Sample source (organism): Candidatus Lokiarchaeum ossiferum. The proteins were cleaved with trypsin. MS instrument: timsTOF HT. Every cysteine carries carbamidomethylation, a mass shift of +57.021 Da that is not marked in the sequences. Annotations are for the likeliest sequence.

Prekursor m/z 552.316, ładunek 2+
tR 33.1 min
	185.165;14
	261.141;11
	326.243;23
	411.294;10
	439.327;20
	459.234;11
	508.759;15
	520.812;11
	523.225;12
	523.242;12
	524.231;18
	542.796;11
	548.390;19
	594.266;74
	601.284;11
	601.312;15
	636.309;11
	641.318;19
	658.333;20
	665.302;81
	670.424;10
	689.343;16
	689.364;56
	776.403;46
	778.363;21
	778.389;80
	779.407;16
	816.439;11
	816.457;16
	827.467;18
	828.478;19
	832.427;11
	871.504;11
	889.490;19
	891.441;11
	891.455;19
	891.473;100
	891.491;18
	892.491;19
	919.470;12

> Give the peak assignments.
185.17 is a2, 326.24 is b3, 411.29 is IIIA internal, 439.33 is b4, 459.23 is y5-CH4SO, 523.23 is y5, 594.27 is y6, 665.30 is y7, 778.39 is y8, 827.47 is y9-CH4SO, 828.48 is y9-CH4SO isotope, 891.47 is y9

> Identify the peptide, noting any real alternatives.
VIIIAAGM(+15.99)GSR
Estimated probability: 99%

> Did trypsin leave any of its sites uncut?
No missed cleavages.